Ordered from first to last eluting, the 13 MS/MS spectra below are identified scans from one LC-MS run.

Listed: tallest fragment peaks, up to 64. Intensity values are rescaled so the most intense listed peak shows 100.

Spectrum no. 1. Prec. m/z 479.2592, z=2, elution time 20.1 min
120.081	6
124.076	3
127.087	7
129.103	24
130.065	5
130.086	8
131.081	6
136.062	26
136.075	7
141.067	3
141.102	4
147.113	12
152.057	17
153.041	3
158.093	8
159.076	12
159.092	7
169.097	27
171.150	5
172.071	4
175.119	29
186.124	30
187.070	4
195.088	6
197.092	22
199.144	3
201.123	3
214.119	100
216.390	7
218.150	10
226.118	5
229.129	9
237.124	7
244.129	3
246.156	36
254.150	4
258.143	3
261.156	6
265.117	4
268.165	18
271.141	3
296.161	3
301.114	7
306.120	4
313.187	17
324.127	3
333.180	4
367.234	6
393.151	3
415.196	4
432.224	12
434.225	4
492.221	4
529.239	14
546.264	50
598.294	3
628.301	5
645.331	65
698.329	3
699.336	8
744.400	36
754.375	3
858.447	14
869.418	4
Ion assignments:
ion	m/z
y1 +R	175.119
y2 +A	246.156
y4 +GE	432.224
y5 +N	546.264
y6 +V	645.331
y7 +V	744.400
y8 +N	858.447
b2 +VN	214.119
b3 +V	313.187
y1-NH3	158.093
y2-NH3	229.129
y4-NH3	415.196
y5-NH3	529.239
y6-NH3	628.301
b2-NH3	197.092
b3-NH3	296.161
a2	186.124
internal GE-CO	159.076
internal VV-CO	171.150
internal NG	172.071
internal GE	187.070
internal VV	199.144
internal VNG	271.141
internal NGE	301.114
ID: VNVVNGEAR
Confidence: very high
Other candidates: -

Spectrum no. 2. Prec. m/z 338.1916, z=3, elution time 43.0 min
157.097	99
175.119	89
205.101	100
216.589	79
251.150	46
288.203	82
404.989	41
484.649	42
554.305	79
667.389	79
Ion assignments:
ion	m/z
y1 +R	175.119
y2 +L	288.203
y4 +HE	554.305
y5 +L	667.389
internal LH	251.150
ID: LTMLHELR
Confidence: very high
Other candidates: -

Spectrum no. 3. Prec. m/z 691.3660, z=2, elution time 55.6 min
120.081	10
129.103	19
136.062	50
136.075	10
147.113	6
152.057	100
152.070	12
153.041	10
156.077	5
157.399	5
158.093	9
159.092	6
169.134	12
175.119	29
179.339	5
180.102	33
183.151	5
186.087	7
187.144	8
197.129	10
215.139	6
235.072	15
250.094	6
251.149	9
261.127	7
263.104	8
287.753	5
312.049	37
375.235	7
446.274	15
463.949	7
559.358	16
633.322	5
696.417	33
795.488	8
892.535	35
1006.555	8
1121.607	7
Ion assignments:
ion	m/z
y1 +R	175.119
y3 +SL	375.235
y4 +A	446.274
y5 +L	559.358
y6 +H	696.417
y7 +V	795.488
y8 +P	892.535
y10 +DN	1121.607
b2 +LM(+15.99)	261.127
y1-NH3	158.093
b2-CH4SO	197.129
ID: LM(+15.99)DNPVHLASLR
Confidence: very high
Other candidates: -

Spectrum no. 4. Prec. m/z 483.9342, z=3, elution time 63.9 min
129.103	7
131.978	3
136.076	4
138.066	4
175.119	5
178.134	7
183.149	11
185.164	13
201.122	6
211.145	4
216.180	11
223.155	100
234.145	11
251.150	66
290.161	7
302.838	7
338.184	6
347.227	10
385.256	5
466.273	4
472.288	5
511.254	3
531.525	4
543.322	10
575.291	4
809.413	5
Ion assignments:
ion	m/z
y1 +R	175.119
y3 +PL	385.256
y4 +S	472.288
y5 +A	543.322
a2	185.164
ID: LVPLSMEHASPLR
Confidence: high
Other candidates: -

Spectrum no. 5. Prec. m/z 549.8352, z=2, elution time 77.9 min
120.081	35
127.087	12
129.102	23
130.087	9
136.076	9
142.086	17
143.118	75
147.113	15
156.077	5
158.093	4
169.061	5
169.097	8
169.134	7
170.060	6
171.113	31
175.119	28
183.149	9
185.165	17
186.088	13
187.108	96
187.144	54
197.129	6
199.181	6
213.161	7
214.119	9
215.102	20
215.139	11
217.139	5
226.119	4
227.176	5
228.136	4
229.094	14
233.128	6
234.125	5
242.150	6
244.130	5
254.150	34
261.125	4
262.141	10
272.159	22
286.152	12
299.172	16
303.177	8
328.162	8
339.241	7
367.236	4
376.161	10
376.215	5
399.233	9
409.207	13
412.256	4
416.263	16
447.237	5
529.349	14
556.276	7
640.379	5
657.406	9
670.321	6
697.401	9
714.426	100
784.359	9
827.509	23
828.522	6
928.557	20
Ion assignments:
ion	m/z
y1 +R	175.119
y2 +Q	303.177
y3 +I	416.263
y4 +I	529.349
y5 +Q	657.406
y6 +G	714.426
y7 +I	827.509
y8 +T	928.557
b2 +GI	171.113
b3 +T	272.159
y1-NH3	158.093
y2-NH3	286.152
y3-NH3	399.233
y5-NH3	640.379
y6-NH3	697.401
b3-H2O	254.150
b4-H2O	367.236
a2	143.118
internal GQ	186.088
internal IT-CO	187.144
internal IT-H2O	197.129
internal II-CO	199.181
internal IT	215.139
internal II	227.176
internal QI	242.150
internal IGQ	299.172
internal IGQI	412.256
ID: GITIGQIIQR
Confidence: very high
Other candidates: -
Probable co-eluting peptide: DVVNNFFDK, charge 2, m/z 549.27; its peaks: y1 147.113, b2 215.102, y2 262.141, y3 409.207, y4 556.276, y5 670.321, y6 784.359

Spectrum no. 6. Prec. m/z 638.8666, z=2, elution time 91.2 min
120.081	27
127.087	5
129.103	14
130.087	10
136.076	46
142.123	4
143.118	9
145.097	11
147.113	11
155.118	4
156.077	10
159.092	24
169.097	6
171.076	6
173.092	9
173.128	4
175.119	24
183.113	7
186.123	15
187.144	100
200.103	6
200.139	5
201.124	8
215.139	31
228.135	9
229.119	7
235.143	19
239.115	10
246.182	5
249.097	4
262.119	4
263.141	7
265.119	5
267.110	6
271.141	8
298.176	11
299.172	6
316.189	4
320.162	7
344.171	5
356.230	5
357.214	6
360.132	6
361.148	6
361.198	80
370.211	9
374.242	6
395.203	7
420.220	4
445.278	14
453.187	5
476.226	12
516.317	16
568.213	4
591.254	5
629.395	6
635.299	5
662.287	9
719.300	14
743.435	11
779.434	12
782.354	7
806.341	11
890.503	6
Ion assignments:
ion	m/z
y1 +K	147.113
y2 +V	246.182
y3 +Q	374.242
y4 +A	445.278
y5 +A	516.317
y6 +I	629.395
y7 +N	743.435
y8 +F	890.503
b2 +TL	215.139
b3 +T	316.189
y1-H2O	129.103
y1-NH3	130.087
y3-H2O	356.230
y3-NH3	357.214
b3-H2O	298.176
a2	187.144
internal AAQ	271.141
internal NIA	299.172
internal TAF	320.162
internal NIAA	370.211
immonium F	120.081
ID: TLTAFNIAAQVK
Confidence: very high
Other candidates: -
Probable co-eluting peptide: IDWEHTVAGTSGADDWR, charge 3, m/z 639.29; its peaks: y1 175.119, b2 229.119, y2 361.198, y3 476.226, y4 591.254, y5 662.287, y7 806.341

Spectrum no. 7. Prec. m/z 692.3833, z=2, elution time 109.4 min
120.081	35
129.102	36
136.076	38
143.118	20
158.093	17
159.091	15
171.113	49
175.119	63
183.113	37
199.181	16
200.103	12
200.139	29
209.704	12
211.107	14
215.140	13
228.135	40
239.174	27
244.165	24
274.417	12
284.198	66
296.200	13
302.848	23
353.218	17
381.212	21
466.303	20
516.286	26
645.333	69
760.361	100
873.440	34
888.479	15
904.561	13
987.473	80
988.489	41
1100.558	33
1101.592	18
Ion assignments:
ion	m/z
y1 +R	175.119
y4 +NNL	516.286
y5 +E	645.333
y6 +D	760.361
y7 +I	873.440
y8 +N	987.473
y9 +L	1100.558
b2 +LG	171.113
b3 +L	284.198
y1-NH3	158.093
a2	143.118
internal LN-CO	200.139
internal LN	228.135
ID: LGLLNIDENNLR
Confidence: very high
Other candidates: -

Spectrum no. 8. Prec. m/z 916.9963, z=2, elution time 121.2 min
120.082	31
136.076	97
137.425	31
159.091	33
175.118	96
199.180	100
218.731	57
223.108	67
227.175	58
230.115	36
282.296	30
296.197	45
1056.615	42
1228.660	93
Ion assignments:
ion	m/z
y1 +R	175.118
y9	1056.615
y11 +GD	1228.660
b2 +LI	227.175
b3-H2O	296.197
a2	199.180
internal TQ	230.115
immonium Y	136.076
ID: LISYQGDNTQIQALIR
Confidence: high
Other candidates: -

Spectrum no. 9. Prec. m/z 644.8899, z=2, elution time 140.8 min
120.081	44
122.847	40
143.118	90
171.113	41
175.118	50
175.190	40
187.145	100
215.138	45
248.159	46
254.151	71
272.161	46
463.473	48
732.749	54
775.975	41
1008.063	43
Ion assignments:
ion	m/z
y2 +TK	248.159
b2 +GI	171.113
b3 +T	272.161
b3-H2O	254.151
a2	143.118
ID: GITLLTLDTITK
Confidence: high
Other candidates: -

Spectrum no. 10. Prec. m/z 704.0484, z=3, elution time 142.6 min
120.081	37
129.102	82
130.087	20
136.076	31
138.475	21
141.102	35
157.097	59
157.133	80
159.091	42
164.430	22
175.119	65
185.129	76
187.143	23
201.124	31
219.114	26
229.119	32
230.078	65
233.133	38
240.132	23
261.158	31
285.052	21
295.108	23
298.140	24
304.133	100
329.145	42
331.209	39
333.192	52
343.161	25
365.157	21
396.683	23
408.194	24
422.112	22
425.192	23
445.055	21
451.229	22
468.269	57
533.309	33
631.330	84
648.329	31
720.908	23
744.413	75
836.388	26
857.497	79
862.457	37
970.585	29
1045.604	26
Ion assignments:
ion	m/z
y1 +R	175.119
y3 +GV	331.209
y4 +H	468.269
y5 +Y	631.330
y6 +I	744.413
y7 +L	857.497
y8 +L	970.585
b2 +LA	185.129
a2	157.133
internal DNV	329.145
internal IDN	343.161
immonium Y	136.076
ID: LAIDNVVEDNGLLIYHGVR
Confidence: high
Other candidates: -

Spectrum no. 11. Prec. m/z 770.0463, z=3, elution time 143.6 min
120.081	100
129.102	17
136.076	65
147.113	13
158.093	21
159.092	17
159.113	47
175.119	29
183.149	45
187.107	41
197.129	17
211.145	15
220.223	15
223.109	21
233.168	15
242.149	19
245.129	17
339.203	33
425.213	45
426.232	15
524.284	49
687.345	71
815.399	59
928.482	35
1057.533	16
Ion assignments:
ion	m/z
y1 +R	175.119
y3 +SY	425.213
y4 +V	524.284
y5 +Y	687.345
y6 +Q	815.399
y7 +L	928.482
y8 +E	1057.533
b2 +SV	187.107
y1-NH3	158.093
a2	159.113
internal PI-CO	183.149
internal PI	211.145
internal IQ	242.149
internal FP	245.129
internal PIQ	339.203
internal PIQS	426.232
immonium F	120.081
immonium Y	136.076
ID: SVFPIQSYSGNAELQYVSYR
Confidence: high
Other candidates: -

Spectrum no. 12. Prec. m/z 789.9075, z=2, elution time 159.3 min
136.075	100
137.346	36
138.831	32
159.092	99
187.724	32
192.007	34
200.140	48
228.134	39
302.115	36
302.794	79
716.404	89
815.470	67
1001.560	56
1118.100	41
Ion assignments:
ion	m/z
y6	716.404
y7 +V	815.470
y8 +W	1001.560
internal LN-CO	200.140
internal LN	228.134
internal DW	302.115
immonium Y	136.075
immonium W	159.092
ID: LYDWWVLNISNR
Confidence: high
Other candidates: -

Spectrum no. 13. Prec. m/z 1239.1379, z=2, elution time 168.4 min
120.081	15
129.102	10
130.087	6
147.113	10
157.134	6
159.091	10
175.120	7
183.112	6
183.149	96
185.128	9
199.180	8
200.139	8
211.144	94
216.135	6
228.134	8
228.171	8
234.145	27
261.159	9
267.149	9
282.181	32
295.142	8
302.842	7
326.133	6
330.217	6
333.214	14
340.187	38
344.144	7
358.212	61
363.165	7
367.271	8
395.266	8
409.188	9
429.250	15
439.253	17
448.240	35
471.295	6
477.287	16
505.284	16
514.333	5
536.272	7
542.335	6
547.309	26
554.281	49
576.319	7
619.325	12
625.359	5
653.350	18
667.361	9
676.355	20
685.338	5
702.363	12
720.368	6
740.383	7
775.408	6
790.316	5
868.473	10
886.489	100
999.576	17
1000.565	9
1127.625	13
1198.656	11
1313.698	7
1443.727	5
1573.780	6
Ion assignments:
ion	m/z
y1 +K	147.113
y2 +S	234.145
y3 +V	333.214
y4 +D	448.240
y5 +V	547.309
y6 +E	676.355
y8 +PI	886.489
y9 +L	999.576
y11 +GA	1127.625
y13 +DA	1313.698
y15 +ME	1573.780
b2 +IA	185.128
b3 +P	282.181
b4 +I	395.266
b5 +F	542.335
y1-H2O	129.102
y1-NH3	130.087
y2-H2O	216.135
y8-H2O	868.473
a2	157.134
a4	367.271
internal EVD-H2O	326.133
internal PIE	340.187
internal EVD	344.144
internal PIF	358.212
internal FNT	363.165
internal FFN	409.188
internal APIF	429.250
internal PIEV	439.253
internal PIFF	505.284
internal PIEVD	554.281
internal PIFFN	619.325
internal PIEVDV	653.350
internal PIFFNT	720.368
immonium F	120.081
ID: IAPIFFNTMEDAGALPIEVDVSK
Confidence: very high
Other candidates: -

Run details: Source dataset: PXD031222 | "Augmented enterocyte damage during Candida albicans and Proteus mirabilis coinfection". Species in the dataset: Candida albicans and Proteus mirabilis HI4320. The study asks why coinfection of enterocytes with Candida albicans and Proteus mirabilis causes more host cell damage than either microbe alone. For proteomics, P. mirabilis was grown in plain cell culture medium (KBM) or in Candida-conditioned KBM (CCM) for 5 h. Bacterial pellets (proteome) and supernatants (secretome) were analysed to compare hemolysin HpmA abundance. Recorded for this sample: strain: HI4320; medium: KBM cell culture medium; treatment: none (unconditioned medium); time: 5 h. The proteins were cleaved with trypsin. Acquisition instrument: Q Exactive HF.